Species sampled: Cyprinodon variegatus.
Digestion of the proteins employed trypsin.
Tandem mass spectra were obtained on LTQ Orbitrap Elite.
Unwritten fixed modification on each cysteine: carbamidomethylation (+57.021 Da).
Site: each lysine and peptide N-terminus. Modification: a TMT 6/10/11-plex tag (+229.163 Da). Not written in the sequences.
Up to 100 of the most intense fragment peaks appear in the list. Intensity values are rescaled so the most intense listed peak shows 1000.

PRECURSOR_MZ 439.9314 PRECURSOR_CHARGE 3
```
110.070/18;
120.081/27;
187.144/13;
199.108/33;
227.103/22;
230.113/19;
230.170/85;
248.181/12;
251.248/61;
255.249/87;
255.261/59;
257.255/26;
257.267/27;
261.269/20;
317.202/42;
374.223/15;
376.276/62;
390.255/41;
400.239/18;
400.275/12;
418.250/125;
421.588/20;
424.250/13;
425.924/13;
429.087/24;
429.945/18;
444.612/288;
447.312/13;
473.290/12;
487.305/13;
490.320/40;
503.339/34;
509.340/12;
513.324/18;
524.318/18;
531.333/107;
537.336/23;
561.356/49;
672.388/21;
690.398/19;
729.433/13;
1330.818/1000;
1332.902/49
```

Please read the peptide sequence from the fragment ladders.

The precursor at m/z 439.9314 with charge 3+ has a neutral mass of 1316.772 Da.

The y series is read from the C-terminus and starts from water plus a proton (19.018):
y1 376.276: +357.258 = K(+229.16)
y2 490.320: +114.044 = N
y3 561.356: +71.036 = A
y4 690.398: +129.042 = E
Last y ion to MH+: 627.38 = a gap (residues unknown)

b ladder (N-terminus first), start = proton (1.007):
b1 317.202: +316.195 = S with the terminal +229.16
b2 418.250: +101.048 = T
b3 531.333: +113.083 = L/I

b 531.333 plus y 690.398 differs from the neutral mass plus two protons by 97.06 = P

Spectrum assigned to STLPEANK (calc. 1316.771 Da). The mass differences alone cannot distinguish L from I.

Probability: 0.99
Ions assigned: intact tag at 230.17, b1+ at 317.20, y1+ at 376.28, a2+ at 390.26, b2-H2O+ at 400.24, b2+ at 418.25, y2-NH3+ at 473.29, y2+ at 490.32, a3+ at 503.34, b3-H2O+ at 513.32, b3+ at 531.33, y3+ at 561.36, y4-H2O+ at 672.39, y4+ at 690.40